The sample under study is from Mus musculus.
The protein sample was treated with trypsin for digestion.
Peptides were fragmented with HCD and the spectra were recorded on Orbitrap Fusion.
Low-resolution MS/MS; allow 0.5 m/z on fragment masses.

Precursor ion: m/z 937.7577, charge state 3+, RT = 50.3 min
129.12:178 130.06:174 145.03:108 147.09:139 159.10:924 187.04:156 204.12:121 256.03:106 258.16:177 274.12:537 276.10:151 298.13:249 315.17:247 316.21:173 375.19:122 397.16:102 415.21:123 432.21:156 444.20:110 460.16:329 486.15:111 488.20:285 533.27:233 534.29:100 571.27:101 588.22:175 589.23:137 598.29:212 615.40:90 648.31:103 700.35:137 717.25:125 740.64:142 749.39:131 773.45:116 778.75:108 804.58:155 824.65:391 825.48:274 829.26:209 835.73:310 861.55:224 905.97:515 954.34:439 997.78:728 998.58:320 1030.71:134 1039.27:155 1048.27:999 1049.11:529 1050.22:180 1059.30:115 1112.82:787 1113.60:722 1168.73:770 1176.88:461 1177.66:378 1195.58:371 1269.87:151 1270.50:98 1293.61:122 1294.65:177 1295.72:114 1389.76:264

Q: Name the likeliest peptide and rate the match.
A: SGEWQETSGEIQWVSTEKTDGAEEK (confidence 0.99)

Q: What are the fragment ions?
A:
* 1048.27 = y19++
* 159.10 = W immonium
* 1112.82 = y20++
* 1168.73 = b21++
* 997.78 = y18++
* 274.12 = b3
* 1176.88 = y21++
* 954.34 = y17++
* 460.16 = b4
* 533.27 = y5
* 129.12 = y1-H2O
* 258.16 = y2-H2O
* 588.22 = b5
* 432.21 = y12+++ or a4
* 804.58 = y14++
* 1269.87 = y22++
* 276.10 = y2
* 740.64 = y13++
* 147.09 = y1
* 700.35 = b6-NH3
* 749.39 = y7
* 717.25 = b6
* 375.19 = y7++
* 1293.61 = y12
* 145.03 = b2
* 256.03 = b3-H2O
* 648.31 = y6
* 571.27 = b5-NH3
* 534.29 = y5 M+1

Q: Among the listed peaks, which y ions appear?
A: y1, y2, y5, y6, y7, y12, y13, y14, y17, y18, y19, y20, y21 and y22.